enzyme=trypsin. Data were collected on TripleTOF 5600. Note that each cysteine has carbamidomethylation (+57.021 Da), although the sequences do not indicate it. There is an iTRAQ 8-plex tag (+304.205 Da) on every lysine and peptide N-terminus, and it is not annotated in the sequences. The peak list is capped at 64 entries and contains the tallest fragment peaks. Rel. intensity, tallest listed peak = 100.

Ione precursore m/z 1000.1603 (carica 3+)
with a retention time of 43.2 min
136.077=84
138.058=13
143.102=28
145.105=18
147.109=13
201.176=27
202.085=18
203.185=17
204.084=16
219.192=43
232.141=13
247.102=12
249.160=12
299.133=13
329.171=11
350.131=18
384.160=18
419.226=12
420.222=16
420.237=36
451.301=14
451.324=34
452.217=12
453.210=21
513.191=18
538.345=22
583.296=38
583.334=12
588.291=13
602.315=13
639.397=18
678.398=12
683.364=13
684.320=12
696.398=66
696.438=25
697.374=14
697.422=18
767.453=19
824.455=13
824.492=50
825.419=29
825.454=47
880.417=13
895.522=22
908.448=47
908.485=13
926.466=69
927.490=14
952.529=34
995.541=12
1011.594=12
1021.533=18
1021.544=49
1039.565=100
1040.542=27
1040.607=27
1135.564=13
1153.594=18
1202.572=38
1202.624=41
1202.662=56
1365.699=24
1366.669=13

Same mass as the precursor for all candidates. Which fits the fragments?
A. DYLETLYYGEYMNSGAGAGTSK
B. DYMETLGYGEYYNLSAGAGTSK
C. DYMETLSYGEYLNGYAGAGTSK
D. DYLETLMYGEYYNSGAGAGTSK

A
The matched b and y ions number 16 for A, 8 for B, 8 for C and 14 for D.

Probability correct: 0.98
What each peak is: 451.324 y1+, 538.345 y2+, 639.397 y3+, 767.453 y5+, 824.492 y6+, 895.522 y7+, 952.529 y8+, 1153.594 y10+, 420.237 b1+, 583.296 b2+, 696.398 b3+, 825.419 b4+, 926.466 b5+, 1039.565 b6+, 1202.624 b7+, 1365.699 b8+, 678.398 y4-H2O+, 1021.544 b6-H2O+, 350.131 int(YGE), 136.077 imm(Y)